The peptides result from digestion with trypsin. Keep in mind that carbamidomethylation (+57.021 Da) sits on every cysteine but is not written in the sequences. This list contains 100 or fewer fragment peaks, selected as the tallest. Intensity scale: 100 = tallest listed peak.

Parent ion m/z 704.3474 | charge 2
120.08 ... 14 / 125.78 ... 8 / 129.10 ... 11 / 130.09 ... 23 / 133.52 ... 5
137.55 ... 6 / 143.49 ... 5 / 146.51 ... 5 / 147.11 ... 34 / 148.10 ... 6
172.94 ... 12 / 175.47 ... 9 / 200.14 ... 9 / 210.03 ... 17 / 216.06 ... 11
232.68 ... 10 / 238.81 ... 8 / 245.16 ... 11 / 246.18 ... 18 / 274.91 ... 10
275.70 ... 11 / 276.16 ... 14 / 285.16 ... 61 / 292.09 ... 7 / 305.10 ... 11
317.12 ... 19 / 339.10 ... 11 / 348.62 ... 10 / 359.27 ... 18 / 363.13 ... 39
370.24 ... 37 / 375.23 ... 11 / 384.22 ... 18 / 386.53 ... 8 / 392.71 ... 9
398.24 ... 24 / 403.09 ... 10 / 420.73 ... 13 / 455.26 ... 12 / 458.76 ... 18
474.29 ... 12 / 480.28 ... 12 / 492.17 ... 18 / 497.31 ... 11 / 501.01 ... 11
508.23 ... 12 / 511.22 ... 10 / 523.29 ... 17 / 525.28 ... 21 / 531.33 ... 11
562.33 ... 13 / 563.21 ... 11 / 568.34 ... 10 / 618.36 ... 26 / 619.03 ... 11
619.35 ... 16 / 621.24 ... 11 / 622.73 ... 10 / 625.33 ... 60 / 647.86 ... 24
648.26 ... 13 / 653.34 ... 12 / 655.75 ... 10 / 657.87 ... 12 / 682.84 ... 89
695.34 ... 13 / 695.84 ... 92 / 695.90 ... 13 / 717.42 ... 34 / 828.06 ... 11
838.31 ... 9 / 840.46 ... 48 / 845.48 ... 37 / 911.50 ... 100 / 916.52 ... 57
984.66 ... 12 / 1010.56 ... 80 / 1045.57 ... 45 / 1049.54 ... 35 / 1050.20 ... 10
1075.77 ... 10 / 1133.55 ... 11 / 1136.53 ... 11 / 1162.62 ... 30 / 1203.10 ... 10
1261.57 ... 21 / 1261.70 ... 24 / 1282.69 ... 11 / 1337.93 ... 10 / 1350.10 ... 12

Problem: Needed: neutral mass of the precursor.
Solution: 1406.680 Da [(m/z − 1.00728) × 2].

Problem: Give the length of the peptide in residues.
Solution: Number of residues: 12.

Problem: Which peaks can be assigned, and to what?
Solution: {"precursor-NH3 2+": 695.84, "y11 2+": 625.33, "y8": 916.52, "y9": 1045.57, "b3": 363.13, "y7": 845.48, "y1": 147.11, "y6": 717.42, "y5": 618.36, "y1-NH3": 130.09, "b11": 1261.57, "b4": 492.17, "y8 2+": 458.76, "y9 2+": 523.29, "y2": 276.16, "imm. F": 120.08, "precursor-H2O 2+": 695.34, "b9-H2O 2+": 508.23, "y3": 375.23, "y4": 531.33, "b5": 563.21, "b2": 216.06, "y1-H2O": 129.10}

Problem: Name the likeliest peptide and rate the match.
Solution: [+43.0058]-DGFEAQVSRVEK
Reliability: very likely, 85%
Other contenders: other [long shot, 15%]

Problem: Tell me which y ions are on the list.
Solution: y1, y2, y3, y4, y5, y6, y7, y8, y9 and y11.

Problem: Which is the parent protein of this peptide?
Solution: Uncharacterized protein (cbdbA982, A0A916KML8), residues 35 to 46.

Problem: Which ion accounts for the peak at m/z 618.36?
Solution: m/z 618.36 = y5; the last 5 residues (SRVEK), charge 1+.

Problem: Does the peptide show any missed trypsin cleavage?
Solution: Missed cleavages: 1; C-terminal to R9.